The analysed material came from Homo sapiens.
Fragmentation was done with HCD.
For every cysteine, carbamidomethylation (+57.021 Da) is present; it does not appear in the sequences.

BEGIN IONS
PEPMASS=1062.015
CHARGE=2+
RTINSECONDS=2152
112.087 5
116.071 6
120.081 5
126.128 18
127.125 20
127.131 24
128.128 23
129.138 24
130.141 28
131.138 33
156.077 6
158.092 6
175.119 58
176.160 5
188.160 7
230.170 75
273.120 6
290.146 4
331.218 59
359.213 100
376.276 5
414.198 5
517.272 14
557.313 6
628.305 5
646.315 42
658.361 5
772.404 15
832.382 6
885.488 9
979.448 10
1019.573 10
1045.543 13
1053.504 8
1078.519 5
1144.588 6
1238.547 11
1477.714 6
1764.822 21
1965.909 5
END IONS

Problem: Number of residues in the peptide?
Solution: Its length is 18 residues.

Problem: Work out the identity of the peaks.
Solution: 175.119 y1 | 290.146 y2 | 517.272 y4 | 646.315 y5 | 832.382 y7 | 979.448 y8 | 1078.519 y9 | 1238.547 y10 | 1764.822 y15 | 158.092 y1-17 | 273.120 y2-17 | 628.305 y5-18 | 1053.504 parent-17^2 | 414.198 PTTN internal | 112.087 imm(R-17) | 120.081 imm(F)

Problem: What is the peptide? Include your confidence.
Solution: TKEPTTNICVFADEQVDR (probable, 90%)

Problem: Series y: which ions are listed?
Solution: y1, y2, y4, y5, y7, y8, y9, y10 and y15.

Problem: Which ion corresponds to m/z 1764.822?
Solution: Ion y15 is the peak at m/z 1764.822: the last 15 residues (PTTNICVFADEQVDR), charge 1+.